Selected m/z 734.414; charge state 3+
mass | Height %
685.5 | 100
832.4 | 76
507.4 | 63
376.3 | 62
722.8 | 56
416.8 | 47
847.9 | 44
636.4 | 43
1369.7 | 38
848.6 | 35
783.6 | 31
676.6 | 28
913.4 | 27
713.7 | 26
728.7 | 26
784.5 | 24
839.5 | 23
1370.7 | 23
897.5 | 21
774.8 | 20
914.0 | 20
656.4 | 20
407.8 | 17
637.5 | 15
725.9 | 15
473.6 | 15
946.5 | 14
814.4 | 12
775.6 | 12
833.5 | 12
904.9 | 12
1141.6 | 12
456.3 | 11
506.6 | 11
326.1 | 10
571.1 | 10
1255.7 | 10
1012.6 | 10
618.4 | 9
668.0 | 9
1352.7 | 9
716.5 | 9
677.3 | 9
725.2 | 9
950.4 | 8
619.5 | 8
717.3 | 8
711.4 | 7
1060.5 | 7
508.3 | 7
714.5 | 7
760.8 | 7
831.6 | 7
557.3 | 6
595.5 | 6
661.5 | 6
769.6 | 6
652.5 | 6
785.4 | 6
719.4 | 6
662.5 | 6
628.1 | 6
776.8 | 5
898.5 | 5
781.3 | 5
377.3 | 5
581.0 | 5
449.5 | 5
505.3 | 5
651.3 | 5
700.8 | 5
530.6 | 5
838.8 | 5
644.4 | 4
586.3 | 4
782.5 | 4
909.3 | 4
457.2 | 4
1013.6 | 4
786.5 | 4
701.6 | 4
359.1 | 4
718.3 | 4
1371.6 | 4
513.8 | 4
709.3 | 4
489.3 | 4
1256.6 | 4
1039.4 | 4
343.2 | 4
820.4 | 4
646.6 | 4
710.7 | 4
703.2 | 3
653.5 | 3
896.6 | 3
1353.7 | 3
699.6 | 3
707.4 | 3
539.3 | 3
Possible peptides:
1) [+229.1629]-IITVQLDENNPVEMK[+229.1629] (secure, 99%)
Modified residues: a TMT 6/10/11-plex tag on the N-terminus and a TMT 6/10/11-plex tag on K15
Explained intensity: 57%
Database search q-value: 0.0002
Protein: Laminin subunit alpha-1 (LAMA1, P25391)
Position in protein: 2594-2608
Organism: Homo sapiens
Residues the ladder does not order: P11-V12
Fragment annotation:
343.2  b1
376.3  y1
377.3  y1 M+1
416.8  y5++
456.3  b2
457.2  b2 M+1
489.3  y2-H2O
507.4  y2
508.3  y2 M+1
557.3  b3
595.5  y8++
618.4  y3-H2O
636.4  y3
637.5  y3 M+1
656.4  b4
685.5  b10++
709.3  y10++
728.7  p-H2O+++
783.6  b12++
832.4  y5
833.5  y5 M+1
847.9  b13++
897.5  b6
898.5  b6 M+1
913.4  b14++
946.5  y6
1012.6  b7
1013.6  b7 M+1
1060.5  y7
1141.6  b8
1255.7  b9
1256.6  b9 M+1
1352.7  b10-NH3
1353.7  b10-NH3 M+1
1369.7  b10
1370.7  b10 M+1

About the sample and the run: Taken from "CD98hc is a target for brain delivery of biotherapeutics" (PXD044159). The sample originates from Homo sapiens. Digestion protease: trypsin. The measurements used Orbitrap Fusion as the mass spectrometer and CID for fragmentation. Fragment tolerance: 0.5 m/z.